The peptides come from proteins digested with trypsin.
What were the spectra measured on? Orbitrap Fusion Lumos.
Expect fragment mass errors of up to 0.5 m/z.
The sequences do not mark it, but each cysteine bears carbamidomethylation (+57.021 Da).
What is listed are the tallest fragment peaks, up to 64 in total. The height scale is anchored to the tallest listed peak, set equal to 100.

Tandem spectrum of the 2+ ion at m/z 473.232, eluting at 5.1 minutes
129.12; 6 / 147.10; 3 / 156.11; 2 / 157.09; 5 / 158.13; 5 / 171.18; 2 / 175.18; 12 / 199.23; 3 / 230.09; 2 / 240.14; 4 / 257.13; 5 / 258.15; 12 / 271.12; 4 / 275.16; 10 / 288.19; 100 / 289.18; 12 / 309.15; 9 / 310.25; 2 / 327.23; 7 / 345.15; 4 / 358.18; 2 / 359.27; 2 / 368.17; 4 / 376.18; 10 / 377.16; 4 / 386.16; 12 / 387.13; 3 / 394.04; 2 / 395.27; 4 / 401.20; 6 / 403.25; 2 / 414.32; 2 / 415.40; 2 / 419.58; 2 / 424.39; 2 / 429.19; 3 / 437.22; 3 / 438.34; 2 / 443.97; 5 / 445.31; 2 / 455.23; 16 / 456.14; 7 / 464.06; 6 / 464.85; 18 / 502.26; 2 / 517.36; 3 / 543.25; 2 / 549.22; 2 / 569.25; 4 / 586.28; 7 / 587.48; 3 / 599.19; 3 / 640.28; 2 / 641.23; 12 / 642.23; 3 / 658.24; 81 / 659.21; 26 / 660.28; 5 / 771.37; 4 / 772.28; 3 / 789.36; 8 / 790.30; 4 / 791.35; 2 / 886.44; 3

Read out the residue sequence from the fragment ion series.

Charge 2+ and m/z 473.232 put the neutral mass of the precursor at 944.449 Da.

y-ion ladder, read starting at the C-terminus, from H2O plus a proton (19.018):
y1 175.18: +156.16 = R
y2 288.19: +113.01 = L/I
y3 403.25: +115.06 = D
y 789.36: +386.11 = a gap, not read here
End of the y ladder to MH+: 156.10 = R

The b series is read from the N-terminus and starts from a proton (1.007):
b 414.32: +413.31 = a gap, not read here
b 543.25: +128.93 = E
b 658.24: +114.99 = D
From the last b ion to the whole peptide (MH+ - H2O): 269.21 = possibly L/I + R

From b 414.32, y 789.36 and the neutral mass: 257.22 = possibly A + W, or C(+57.02) + P, or E + K/Q, or R + T

What the steps support is R[257.22 Da]EDLR; they leave the rest open. L stands for leucine or isoleucine, which have the same mass.

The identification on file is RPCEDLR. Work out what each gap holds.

- PC(+57.02): calculated 257.083, observed 257.22
Total: 944.450 Da calculated, 944.449 Da from the precursor.

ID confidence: high, 98%
Fragment ions: {"y2": 288.19, "b5": 658.24, "b5 isotope": 659.21, "y1": 175.18, "b5-NH3": 641.23, "a3 or y3-NH3": 386.16, "y6": 789.36, "a1": 129.12, "y1-H2O": 157.09, "y2-NH3": 271.12, "y6 isotope": 790.30, "b5-NH3 isotope": 642.23, "b5-H2O": 640.28, "b3": 414.32, "y3": 403.25, "b4": 543.25}